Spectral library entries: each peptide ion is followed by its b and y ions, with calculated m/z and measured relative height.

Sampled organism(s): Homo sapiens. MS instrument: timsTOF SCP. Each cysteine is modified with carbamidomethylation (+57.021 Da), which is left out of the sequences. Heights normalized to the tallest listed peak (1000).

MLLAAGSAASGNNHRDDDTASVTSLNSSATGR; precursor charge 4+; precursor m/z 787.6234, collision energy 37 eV
1351.68 (516) y14
1181.53 (591) y23^2
993.50 (290) y10
892.45 (419) y9
805.42 (527) y8
786.42 (387) b9
726.36 (527) b15^2
692.33 (484) y7
648.31 (97) b14^2
590.30 (419) y12^2
578.29 (430) y6
500.29 (269) b5
497.25 (753) y10^2
491.26 (1000) y5
429.25 (258) b4
404.23 (419) y4
403.21 (957) y8^2
358.22 (709) b3
346.67 (968) y7^2
333.19 (796) y3
245.13 (591) b2

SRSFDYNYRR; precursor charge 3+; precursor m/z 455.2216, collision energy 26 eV
870.37 (238) b7
771.39 (81) y5
756.33 (357) b6
595.27 (247) b9^2
593.27 (1000) b5
560.76 (302) y8^2
517.25 (255) y7^2
494.28 (213) y3
478.24 (38) b4
443.71 (570) y6^2
386.20 (545) y5^2
331.17 (323) b3
244.14 (294) b2

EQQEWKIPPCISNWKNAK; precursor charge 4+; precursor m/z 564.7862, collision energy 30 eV
1217.61 (50) y10
1120.56 (173) y9
1039.52 (117) b8
960.53 (291) y8
871.46 (346) y14^2
847.44 (268) y7
829.38 (179) b6
760.41 (313) y6
714.38 (637) y12^2
657.83 (1000) y11^2
648.81 (402) b10^2
646.37 (291) y5
609.31 (441) y10^2
568.79 (380) b9^2
560.78 (352) y9^2
515.21 (201) b4
480.77 (324) y8^2
460.29 (162) y4
415.20 (117) b6^2
332.19 (469) y3
258.11 (140) b2

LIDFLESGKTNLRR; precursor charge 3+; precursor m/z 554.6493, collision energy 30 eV
931.54 (237) y8
844.51 (199) y7
787.49 (52) y6
774.93 (265) y13^2
718.39 (1000) y12^2
660.87 (683) y11^2
659.39 (299) y5
602.35 (379) b5
587.34 (318) y10^2
558.35 (412) y4
530.80 (526) y9^2
489.27 (232) b4
466.28 (299) y8^2
444.30 (104) y3
422.76 (256) y7^2
394.25 (265) y6^2
342.20 (43) b3
331.22 (194) y2
227.18 (351) b2

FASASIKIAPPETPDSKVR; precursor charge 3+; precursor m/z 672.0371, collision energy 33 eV
931.48 (411) y8
889.51 (514) b9
819.46 (1000) y15^2
802.44 (243) y7
705.39 (411) b7
701.39 (467) y6
604.34 (346) y5
563.30 (589) y10^2
514.77 (785) y9^2
489.31 (234) y4
464.21 (374) b5
401.72 (430) y7^2

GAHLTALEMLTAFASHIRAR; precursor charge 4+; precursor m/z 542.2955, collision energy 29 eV
1028.57 (707) y9
793.42 (467) b8
739.43 (565) y6
687.38 (641) y12^2
664.38 (902) b7
652.40 (196) y5
621.86 (565) y11^2
605.32 (489) b12^2
565.31 (609) y10^2
551.29 (826) b6
514.79 (707) y9^2
480.26 (424) b5
479.27 (1000) y8^2
402.26 (478) y3
379.21 (109) b4
332.69 (848) b7^2
266.12 (707) b3

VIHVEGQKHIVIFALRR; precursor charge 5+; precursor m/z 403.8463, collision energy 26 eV
987.65 (246) y8
891.50 (275) b8
874.56 (304) y7
775.49 (72) y6
635.35 (333) b6
562.86 (674) y9^2
514.79 (1000) b9^2
494.33 (384) y8^2
449.29 (333) b4
437.78 (920) y7^2

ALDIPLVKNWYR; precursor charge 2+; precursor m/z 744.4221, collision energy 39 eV
1075.60 (741) y8
978.55 (241) y7
865.47 (455) y6
766.40 (286) y5
638.30 (554) y4
510.29 (643) b5
413.24 (607) b4
300.16 (1000) b3

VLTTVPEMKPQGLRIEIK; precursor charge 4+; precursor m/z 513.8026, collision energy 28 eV
1053.64 (618) y9
828.53 (373) y7
819.47 (529) y14^2
769.94 (127) y13^2
740.42 (539) b7
658.42 (500) y5
656.89 (696) y11^2
641.35 (471) b12^2
527.32 (88) y9^2
502.32 (500) y4
314.21 (490) b3
260.20 (1000) y2

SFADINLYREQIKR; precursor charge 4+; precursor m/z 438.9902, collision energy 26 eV
724.40 (690) y11^2
673.40 (873) y5
666.89 (774) y10^2
610.35 (916) y9^2
553.33 (1000) y8^2
544.36 (732) y4
415.25 (1000) y6^2
303.21 (648) y2

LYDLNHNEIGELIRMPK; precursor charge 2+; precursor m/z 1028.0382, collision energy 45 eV
1299.71 (662) y11
999.45 (723) b8
943.54 (954) y8
756.37 (169) b6
644.39 (662) y5
619.31 (1000) b5
531.31 (831) y4
505.27 (554) b4
392.18 (846) b3
375.21 (723) y3